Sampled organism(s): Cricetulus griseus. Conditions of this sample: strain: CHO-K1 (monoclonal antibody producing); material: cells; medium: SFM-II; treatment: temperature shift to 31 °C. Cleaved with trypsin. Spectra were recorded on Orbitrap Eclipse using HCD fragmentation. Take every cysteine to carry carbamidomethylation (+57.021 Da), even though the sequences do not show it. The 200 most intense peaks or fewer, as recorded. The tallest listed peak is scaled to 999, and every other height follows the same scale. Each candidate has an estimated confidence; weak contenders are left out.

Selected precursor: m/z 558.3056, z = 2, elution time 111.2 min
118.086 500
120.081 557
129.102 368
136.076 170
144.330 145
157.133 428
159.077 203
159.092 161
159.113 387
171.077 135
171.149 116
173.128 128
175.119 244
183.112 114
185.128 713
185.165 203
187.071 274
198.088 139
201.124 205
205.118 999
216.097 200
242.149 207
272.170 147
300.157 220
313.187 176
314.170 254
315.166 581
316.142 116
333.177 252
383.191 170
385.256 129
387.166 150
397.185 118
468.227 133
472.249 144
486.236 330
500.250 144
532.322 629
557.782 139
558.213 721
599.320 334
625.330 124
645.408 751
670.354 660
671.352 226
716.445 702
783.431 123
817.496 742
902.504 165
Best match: LAEWVAIQSV
Est. probability: 0.99
Mods: none
Theoretical neutral mass: 1114.6023 Da
Precursor mass error: -5.0 ppm
Share of listed intensity explained: 40%
Source protein: Cytosolic non-specific dipeptidase (Cndp2, G3I692)
Protein positions: 22-31
Protein's organism: Cricetulus griseus
Stretches of unproven order: L1-A2
Labelled peaks:
y1+	118.086
y2+	205.118
y3+	333.177
b2+	185.128
b3+	314.170
b4+	500.250
b5+	599.320
b6+	670.354
b7+	783.431
y3-H2O+	315.166
a2+	157.133
AIQ internal	313.187
AEW internal	387.166
AEWV internal	486.236
imm W	159.092
b6+ isotope	671.352